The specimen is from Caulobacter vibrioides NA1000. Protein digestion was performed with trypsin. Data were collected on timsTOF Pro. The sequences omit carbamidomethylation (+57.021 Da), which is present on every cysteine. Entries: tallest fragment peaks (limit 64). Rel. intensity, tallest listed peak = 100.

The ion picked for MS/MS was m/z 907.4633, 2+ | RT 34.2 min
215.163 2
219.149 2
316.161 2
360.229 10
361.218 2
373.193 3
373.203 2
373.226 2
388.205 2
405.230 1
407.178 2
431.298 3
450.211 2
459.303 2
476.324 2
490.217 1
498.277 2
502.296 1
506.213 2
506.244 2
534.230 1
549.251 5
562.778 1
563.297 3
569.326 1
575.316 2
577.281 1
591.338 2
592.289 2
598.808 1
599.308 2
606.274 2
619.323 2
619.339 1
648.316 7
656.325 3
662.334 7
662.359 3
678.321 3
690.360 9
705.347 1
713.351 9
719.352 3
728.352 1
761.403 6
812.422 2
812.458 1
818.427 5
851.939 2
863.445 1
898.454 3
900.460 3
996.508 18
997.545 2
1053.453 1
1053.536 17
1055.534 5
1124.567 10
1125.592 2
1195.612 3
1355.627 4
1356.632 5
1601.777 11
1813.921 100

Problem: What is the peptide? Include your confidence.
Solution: IVFVCAAGPSVGGGHVMR 0.99

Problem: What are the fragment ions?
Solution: {"360.229": "b3", "388.205": "y3-NH3", "405.230": "y3", "407.178": "FVC internal", "459.303": "b4", "506.244": "VFVC internal", "562.778": "y12^2", "591.338": "a5", "599.308": "y5", "619.323": "b5", "656.325": "y6", "678.321": "y14^2", "690.360": "b6", "705.347": "b15^2", "713.351": "y7", "719.352": "y15-NH3^2", "761.403": "b7", "812.422": "y8", "818.427": "b8", "898.454": "parent-H2O^2", "996.508": "y10", "1053.536": "y11", "1124.567": "y12", "1195.612": "y13", "1355.627": "y14", "1356.632": "y14 isotope", "1601.777": "y16", "1813.921": "parent"}

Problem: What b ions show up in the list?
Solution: b3, b4, b5, b6, b7, b8 and b15.